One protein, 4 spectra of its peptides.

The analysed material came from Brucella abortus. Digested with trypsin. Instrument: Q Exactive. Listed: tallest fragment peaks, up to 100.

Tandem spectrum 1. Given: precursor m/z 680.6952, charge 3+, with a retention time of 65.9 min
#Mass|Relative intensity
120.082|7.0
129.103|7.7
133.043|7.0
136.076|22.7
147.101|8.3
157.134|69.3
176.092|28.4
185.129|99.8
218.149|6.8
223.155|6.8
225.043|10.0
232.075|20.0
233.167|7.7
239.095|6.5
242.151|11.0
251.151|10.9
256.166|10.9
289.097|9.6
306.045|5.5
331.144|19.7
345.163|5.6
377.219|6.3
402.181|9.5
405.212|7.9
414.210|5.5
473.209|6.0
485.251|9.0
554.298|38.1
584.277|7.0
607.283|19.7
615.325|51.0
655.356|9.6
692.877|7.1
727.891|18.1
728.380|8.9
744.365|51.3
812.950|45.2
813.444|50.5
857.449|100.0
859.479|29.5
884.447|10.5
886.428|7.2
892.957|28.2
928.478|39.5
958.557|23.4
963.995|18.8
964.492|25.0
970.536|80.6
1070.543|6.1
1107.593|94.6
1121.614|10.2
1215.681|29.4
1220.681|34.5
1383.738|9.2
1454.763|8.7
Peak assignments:
- 133.04: imm C(cam)
- 136.08: imm Y
- 157.13: a2
- 185.13: b2
- 223.16: internal-IH-CO
- 232.08: internal-AC[+57.0215]
- 242.15: internal-GLA
- 251.15: internal-IH
- 256.17: b3
- 289.10: internal-AC[+57.0215]G
- 331.14: internal-C[+57.0215]GL
- 402.18: internal-AC[+57.0215]GL
- 405.21: internal-GLAY
- 473.21: b5
- 485.25: internal-AYIH
- 554.30: y11(2+)
- 615.33: y7
- 727.89: y14(2+)
- 744.37: y8
- 812.95: y16(2+)
- 813.44: y16(2+) 13C
- 857.45: y9
- 884.45: y17-NH3(2+)
- 892.96: y17(2+)
- 928.48: y18(2+)
- 964.00: y19(2+)
- 964.49: y19(2+) 13C
- 970.54: y10
- 1070.54: b10
- 1107.59: y11
- 1220.68: y12
- 1383.74: y13
- 1454.76: y14
Interpretation: LAAC[+57.0215]GLAYIHIIEGATGGPR
Confidence: 0.99

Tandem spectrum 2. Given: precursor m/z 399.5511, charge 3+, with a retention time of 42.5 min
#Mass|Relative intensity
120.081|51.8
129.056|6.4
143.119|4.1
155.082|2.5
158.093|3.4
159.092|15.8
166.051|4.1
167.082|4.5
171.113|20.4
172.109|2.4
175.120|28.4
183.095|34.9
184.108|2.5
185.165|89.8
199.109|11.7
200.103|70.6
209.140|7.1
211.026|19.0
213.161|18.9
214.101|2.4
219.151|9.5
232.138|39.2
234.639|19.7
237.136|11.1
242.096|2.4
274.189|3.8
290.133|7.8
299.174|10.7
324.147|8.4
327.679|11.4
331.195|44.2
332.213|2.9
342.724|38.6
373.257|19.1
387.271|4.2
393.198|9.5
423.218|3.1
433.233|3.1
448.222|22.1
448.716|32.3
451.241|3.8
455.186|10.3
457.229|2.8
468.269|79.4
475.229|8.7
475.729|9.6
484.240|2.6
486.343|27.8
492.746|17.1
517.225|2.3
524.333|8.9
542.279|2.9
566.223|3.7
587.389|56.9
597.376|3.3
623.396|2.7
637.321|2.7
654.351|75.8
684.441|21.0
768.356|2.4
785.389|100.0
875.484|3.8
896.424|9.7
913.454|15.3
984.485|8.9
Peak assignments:
- 143.12: internal-VA-CO
- 158.09: y1-NH3
- 159.09: imm W
- 171.11: internal-VA
- 172.11: internal-AQ-CO
- 175.12: y1
- 185.17: a2
- 200.10: internal-AQ
- 209.14: internal-HV-CO
- 213.16: b2
- 232.14: y2
- 234.64: y4(2+)
- 237.14: internal-HV
- 299.17: internal-VAQ
- 324.15: internal-WH
- 327.68: y5(2+)
- 393.20: y6(2+)
- 423.22: internal-WHV
- 448.72: y7-NH3(2+)
- 451.24: y4-NH3
- 455.19: internal-MWH
- 457.23: y7(2+)
- 468.27: y4
- 484.24: y8-NH3(2+)
- 492.75: y8(2+)
- 517.23: internal-AQMW
- 542.28: y9(2+)
- 637.32: y5-NH3
- 654.35: y5
- 768.36: y6-NH3
- 785.39: y6
- 896.42: y7-NH3
- 913.45: y7
- 984.49: y8
Interpretation: IVAQMWHVGR
Confidence: 0.99

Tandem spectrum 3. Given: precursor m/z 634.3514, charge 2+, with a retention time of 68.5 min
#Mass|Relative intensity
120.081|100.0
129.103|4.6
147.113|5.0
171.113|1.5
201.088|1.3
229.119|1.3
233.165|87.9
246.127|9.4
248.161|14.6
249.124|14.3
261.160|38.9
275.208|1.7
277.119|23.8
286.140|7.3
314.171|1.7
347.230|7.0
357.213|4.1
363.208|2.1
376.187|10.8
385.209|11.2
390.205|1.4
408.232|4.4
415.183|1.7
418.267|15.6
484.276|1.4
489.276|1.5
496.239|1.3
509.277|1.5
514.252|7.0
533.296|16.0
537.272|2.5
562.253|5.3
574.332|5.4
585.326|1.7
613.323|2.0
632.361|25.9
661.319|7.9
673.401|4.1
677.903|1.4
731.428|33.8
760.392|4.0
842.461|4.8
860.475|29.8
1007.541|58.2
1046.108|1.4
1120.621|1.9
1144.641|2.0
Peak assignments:
- 120.08: imm F
- 129.10: y1-H2O
- 147.11: y1
- 171.11: internal-AV
- 229.12: internal-EV
- 233.17: a2
- 248.16: y2
- 249.12: internal-FE-CO
- 261.16: b2
- 277.12: internal-FE
- 286.14: internal-VDA
- 314.17: internal-VVD
- 347.23: y3
- 357.21: y7-H2O(2+)
- 376.19: internal-FEV
- 385.21: internal-VVDA
- 390.21: internal-LFE
- 408.23: b3
- 418.27: y4
- 489.28: internal-LFEV
- 509.28: a4
- 533.30: y5
- 537.27: b4
- 632.36: y6
- 731.43: y7
- 842.46: y8-H2O
- 860.48: y8
- 1007.54: y9
- 1120.62: y10
Interpretation: FLFEVVDAVTK
Confidence: 0.99

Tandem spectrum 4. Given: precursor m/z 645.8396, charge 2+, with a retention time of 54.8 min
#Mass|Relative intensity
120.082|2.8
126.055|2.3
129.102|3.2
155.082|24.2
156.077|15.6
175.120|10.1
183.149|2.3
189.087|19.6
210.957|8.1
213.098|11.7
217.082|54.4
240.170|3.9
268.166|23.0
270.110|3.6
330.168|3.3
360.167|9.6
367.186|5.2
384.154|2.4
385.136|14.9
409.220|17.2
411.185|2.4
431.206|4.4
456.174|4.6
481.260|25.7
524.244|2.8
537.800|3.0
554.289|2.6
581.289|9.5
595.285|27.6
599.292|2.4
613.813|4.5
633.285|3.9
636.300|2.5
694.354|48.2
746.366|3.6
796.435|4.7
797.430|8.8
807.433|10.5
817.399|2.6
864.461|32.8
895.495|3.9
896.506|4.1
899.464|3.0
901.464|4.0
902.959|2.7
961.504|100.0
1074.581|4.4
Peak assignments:
- 155.08: internal-PG
- 175.12: y1
- 189.09: a2
- 217.08: b2
- 268.17: internal-LPG
- 330.17: b3
- 409.22: y3
- 481.26: y9(2+)
- 524.24: y4
- 537.80: y10(2+)
- 595.29: y5
- 694.35: y6
- 807.43: y7
- 864.46: y8
- 961.50: y9
- 1074.58: y10
Interpretation: SELPGIVADYAR
Confidence: 0.99

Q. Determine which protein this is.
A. Oxidoreductase, FMN-binding (BruAb2_0331, Q579C2).

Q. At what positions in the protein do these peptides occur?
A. IVAQMWHVGR (94-103), SELPGIVADYAR (151-162), FLFEVVDAVTK (211-221), LAACGLAYIHIIEGATGGPR (257-276).

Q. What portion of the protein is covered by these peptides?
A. Together they cover 53 out of 371 residues (14%).